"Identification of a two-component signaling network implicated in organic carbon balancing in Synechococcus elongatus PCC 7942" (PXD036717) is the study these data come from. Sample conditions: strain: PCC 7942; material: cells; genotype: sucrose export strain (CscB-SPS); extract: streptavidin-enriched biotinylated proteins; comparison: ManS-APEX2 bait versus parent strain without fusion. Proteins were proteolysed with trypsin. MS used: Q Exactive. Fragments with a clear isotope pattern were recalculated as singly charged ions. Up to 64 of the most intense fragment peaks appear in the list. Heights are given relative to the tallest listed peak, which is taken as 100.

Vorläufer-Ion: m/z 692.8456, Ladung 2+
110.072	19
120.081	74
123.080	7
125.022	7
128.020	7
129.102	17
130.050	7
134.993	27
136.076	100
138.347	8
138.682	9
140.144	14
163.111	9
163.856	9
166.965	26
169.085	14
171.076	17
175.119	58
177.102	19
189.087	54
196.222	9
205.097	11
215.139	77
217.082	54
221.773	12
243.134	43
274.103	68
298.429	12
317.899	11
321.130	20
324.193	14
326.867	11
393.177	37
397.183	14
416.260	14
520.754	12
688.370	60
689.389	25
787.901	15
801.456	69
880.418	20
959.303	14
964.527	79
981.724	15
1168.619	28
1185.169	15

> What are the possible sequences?
SEGFYLNSAGALR
ID confidence: 99%

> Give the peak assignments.
175.12 is y1+ +R; 416.26 is y4+ +GAL; 688.37 is y7+ +NSA; 801.46 is y8+ +L; 964.53 is y9+ +Y; 1168.62 is y11+ +GF; 217.08 is b2+ +SE; 274.10 is b3+ +G; 189.09 is a2+; 177.10 is int. GF-CO; 205.10 is int. GF; 120.08 is immonium F; 136.08 is immonium Y

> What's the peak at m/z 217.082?
The ion at m/z 217.082 is b2+, corresponding to the first 2 residues (SE), charge 1+.

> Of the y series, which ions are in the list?
y1, y4, y7, y8, y9 and y11.

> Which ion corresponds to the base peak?
m/z 136.076 is labelled immonium Y, which refers to the immonium ion of tyrosine.